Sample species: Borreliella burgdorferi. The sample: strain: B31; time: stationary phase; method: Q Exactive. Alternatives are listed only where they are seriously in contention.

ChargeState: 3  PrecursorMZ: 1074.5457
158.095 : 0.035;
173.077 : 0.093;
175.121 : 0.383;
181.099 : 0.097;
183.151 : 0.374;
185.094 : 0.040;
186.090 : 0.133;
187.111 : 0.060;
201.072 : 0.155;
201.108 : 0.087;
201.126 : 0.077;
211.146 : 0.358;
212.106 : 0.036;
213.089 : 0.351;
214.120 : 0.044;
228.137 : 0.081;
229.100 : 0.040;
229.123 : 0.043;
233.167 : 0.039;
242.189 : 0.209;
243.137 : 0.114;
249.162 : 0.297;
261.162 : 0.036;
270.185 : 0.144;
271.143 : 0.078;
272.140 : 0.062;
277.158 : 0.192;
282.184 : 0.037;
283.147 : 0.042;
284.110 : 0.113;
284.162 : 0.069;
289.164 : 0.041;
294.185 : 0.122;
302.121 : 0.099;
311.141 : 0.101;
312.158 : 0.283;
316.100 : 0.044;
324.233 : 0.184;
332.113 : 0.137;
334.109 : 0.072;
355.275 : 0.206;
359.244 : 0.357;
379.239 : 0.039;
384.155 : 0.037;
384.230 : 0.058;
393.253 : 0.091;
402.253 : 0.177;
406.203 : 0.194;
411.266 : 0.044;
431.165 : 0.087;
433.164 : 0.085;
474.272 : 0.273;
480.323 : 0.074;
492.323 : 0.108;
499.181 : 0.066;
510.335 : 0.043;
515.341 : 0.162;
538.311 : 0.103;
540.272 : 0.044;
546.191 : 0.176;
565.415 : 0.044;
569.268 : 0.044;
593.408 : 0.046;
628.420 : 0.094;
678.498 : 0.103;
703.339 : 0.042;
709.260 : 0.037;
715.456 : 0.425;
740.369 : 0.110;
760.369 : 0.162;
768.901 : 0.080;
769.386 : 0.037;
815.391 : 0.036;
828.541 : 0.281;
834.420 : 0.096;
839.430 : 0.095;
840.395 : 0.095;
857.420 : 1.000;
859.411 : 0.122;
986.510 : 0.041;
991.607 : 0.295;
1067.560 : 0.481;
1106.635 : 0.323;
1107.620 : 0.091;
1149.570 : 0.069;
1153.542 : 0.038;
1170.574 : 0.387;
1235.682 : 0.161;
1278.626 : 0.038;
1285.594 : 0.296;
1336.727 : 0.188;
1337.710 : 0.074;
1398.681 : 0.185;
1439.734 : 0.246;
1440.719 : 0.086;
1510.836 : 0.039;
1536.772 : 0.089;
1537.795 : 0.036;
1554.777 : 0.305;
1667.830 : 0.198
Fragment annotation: none made
Top candidate: no peptide assigned
Measured neutral mass: 3220.615 Da